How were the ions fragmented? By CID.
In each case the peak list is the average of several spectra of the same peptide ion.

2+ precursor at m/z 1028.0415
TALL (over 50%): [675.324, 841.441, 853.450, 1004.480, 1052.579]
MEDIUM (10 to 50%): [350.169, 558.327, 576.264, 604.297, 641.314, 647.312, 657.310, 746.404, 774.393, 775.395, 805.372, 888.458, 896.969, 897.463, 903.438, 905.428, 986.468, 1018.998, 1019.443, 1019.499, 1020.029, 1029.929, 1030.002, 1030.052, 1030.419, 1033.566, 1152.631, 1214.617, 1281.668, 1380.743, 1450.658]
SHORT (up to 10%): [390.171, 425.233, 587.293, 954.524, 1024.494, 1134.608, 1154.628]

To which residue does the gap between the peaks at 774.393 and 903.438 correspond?
gap=129.045; residue=glutamate (E); residue mass=129.043

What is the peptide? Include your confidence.
1. YVSPEVVETPLPGEGVGGLR [confident]

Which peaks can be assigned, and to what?
350.17 (b3), 425.23 (int. PEVV), 558.33 (y6), 576.26 (b5), 657.31 (b6-H2O), 675.32 (b6), 746.40 (a7), 774.39 (b7), 841.44 (y9), 853.45 (y17++), 888.46 (y18-NH3++), 896.97 (y18++), 897.46 (y18++ iso1), 903.44 (b8), 954.52 (y10), 986.47 (b9-H2O), 1004.48 (b9), 1019.50 (prec-NH3++), 1033.57 (y11-H2O), 1134.61 (y12-H2O), 1152.63 (y12), 1214.62 (b11), 1281.67 (y13), 1380.74 (y14)

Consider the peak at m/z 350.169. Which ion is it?
The ion b3 gives the peak at m/z 350.169; it corresponds to the first 3 residues (YVS), charge 1+.

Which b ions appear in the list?
b3, b5, b6, b7, b8, b9 and b11.

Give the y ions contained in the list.
y6, y9, y10, y12, y13, y14, y17 and y18.